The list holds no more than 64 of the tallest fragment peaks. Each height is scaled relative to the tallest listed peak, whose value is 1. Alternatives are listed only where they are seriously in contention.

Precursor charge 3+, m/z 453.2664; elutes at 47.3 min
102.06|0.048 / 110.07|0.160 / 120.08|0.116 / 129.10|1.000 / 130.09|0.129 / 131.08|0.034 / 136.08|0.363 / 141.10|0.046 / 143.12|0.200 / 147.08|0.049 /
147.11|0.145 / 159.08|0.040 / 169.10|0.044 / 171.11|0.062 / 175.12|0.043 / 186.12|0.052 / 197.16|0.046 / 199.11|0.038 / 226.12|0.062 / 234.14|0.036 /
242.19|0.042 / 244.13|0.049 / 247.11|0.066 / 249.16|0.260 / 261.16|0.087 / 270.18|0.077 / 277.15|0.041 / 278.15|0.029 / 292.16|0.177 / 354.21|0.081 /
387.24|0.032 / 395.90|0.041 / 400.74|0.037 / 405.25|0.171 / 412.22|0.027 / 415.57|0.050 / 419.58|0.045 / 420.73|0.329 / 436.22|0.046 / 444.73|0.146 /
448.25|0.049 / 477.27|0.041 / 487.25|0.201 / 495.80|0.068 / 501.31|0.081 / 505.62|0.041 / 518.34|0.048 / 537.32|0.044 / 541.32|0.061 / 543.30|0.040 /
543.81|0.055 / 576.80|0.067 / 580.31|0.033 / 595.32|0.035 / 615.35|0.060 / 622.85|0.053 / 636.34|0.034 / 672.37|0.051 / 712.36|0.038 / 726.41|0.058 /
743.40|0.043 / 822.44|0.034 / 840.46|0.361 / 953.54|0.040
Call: IYKIPAGKPENK (near certain, 99%)
Calculated mass: 1356.7765 Da
Precursor error: +0.6 ppm
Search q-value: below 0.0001
Source protein: Inorganic pyrophosphatase (NEMVEDRAFT_v1g191879, A7SNY2)
Taxon: Nematostella vectensis
Neutral mass: 1356.777 Da
Stretches of unproven order: P9-E10
Assignments:
- 102.06: immonium E
- 129.10: y(1)-H2O
- 130.09: y(1)-NH3
- 131.08: y(2)++
- 136.08: immonium Y
- 141.10: int. PA-CO
- 147.11: y(1)
- 169.10: int. PA
- 186.12: int. GK
- 226.12: int. PAG
- 242.19: int. KI
- 244.13: y(4)++
- 249.16: a(2)
- 261.16: y(2)
- 277.15: b(2)
- 292.16: int. YK
- 354.21: int. PAGK
- 387.24: b(3)-H2O
- 405.25: b(3)
- 412.22: y(8)-NH3++
- 415.57: y(11)+++
- 420.73: y(8)++
- 477.27: y(9)++
- 487.25: y(4)
- 501.31: b(4)-NH3
- 518.34: b(4)
- 541.32: y(10)++
- 580.31: int. PAGKPE
- 615.35: y(5)
- 622.85: y(11)++
- 672.37: y(6)
- 743.40: y(7)
- 822.44: y(8)-H2O
- 840.46: y(8)
- 953.54: y(9)

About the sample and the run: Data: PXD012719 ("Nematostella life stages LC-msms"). The origin of the sample is Nematostella vectensis. The study compares proteomes, especially toxin abundances, across life stages of the sea anemone Nematostella vectensis. Unfertilized eggs (4 replicates) were re-run separately from other stages to avoid carry-over of abundant adult toxins, and one adult female sample was re-run for comparability with the earlier dataset. Proteins were subjected to digestion with trypsin. Instrument: Q Exactive, HCD.